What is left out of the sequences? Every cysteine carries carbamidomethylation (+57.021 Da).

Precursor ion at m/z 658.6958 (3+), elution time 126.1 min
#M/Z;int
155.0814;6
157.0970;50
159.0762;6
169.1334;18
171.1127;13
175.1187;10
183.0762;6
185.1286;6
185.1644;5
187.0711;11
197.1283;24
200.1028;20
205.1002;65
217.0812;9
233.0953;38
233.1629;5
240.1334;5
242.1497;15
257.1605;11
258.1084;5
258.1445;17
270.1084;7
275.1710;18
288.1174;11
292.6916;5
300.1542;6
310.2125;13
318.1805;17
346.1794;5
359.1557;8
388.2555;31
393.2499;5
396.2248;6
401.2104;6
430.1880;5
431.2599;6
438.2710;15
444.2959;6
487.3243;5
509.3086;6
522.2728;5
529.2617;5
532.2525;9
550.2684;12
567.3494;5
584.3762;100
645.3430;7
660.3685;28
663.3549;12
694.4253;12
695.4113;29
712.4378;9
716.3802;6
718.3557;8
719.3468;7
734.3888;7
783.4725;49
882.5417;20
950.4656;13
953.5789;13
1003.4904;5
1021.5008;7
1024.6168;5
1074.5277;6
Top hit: TMLGFIATDAAVAQPVLQK - 99%
Modified residues: none | Cleavages seen: 14 of 18 | Species: Cupriavidus metallidurans | Observed mass: 1973.066 Da
Fragment assignments: 159.0762 (DA-28 internal) | 169.1334 (PV-28 internal) | 171.1127 (LG internal) | 185.1286 (IA internal) | 187.0711 (DA internal) | 197.1283 (PV internal) | 200.1028 (AQ internal) | 205.1002 (a2) | 217.0812 (TD internal) | 233.0953 (b2) | 242.1497 (LQ internal) | 257.1605 (y2-18) | 258.1084 (DAA internal) | 258.1445 (y2-17) | 270.1084 (ATD-18 internal) | 275.1710 (y2) | 288.1174 (ATD internal) | 292.6916 (y5(2+)) | 310.2125 (PVL internal) | 318.1805 (LGF internal) | 346.1794 (b3) | 359.1557 (ATDA internal) | 388.2555 (y3) | 396.2248 (VAQP internal) | 438.2710 (QPVL internal) | 487.3243 (y4) | 522.2728 (a5) | 550.2684 (b5) | 567.3494 (y5-17) | 584.3762 (y5) | 645.3430 (b6-18) | 663.3549 (b6) | 695.4113 (y6-17) | 712.4378 (y6) | 716.3802 (b7-18) | 734.3888 (b7) | 783.4725 (y7) | 882.5417 (y8) | 950.4656 (b9) | 953.5789 (y9) | 1003.4904 (b10-18) | 1021.5008 (b10) | 1024.6168 (y10) | 1074.5277 (b11-18)

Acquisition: Sample: Cupriavidus metallidurans CH34. Recorded for this sample: medium: Tris-buffered mineral salt medium with sodium gluconate. Proteolysis: trypsin. Acquisition: HCD on Orbitrap Exploris 480.